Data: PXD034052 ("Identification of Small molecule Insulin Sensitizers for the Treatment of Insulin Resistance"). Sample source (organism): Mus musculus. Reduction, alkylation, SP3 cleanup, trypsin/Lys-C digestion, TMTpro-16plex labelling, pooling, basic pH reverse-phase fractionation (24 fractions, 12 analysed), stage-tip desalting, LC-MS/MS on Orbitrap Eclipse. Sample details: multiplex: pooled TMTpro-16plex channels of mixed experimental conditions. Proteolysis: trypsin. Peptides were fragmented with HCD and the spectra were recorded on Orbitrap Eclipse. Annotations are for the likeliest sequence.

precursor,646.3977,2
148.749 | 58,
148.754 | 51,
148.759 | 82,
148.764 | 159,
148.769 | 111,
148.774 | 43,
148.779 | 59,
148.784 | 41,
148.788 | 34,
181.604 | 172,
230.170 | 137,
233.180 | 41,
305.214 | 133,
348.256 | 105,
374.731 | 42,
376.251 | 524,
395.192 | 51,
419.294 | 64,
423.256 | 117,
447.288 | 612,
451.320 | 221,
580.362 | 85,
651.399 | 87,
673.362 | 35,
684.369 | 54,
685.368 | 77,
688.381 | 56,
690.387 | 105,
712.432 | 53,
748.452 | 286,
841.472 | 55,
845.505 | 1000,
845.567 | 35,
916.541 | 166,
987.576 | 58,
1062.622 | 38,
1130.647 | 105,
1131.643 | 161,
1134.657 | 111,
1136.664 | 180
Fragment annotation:
cleaved tag	305.214
a1	348.256
y4++	374.731
b1	376.251
PPAE internal	395.192
a2	419.294
y5++	423.256
b2	447.288
y1	451.320
y2	580.362
y3	651.399
b5	712.432
y4	748.452
b6	841.472
y5	845.505
y6	916.541
Candidate sequences:
1. [TMTpro]-AAPPAEK[TMTpro] | almost certain, 99%
PTMs: a TMTpro tag on the N-terminus and a TMTpro tag on K7
Calculated monoisotopic mass: 1290.7793 Da
Precursor mass error: +1.2 ppm
Bonds covered: 6 of 6
Observed mass: 1290.781 Da
Peptide ends: one end was not made by the enzyme
Residues the ladder does not order: none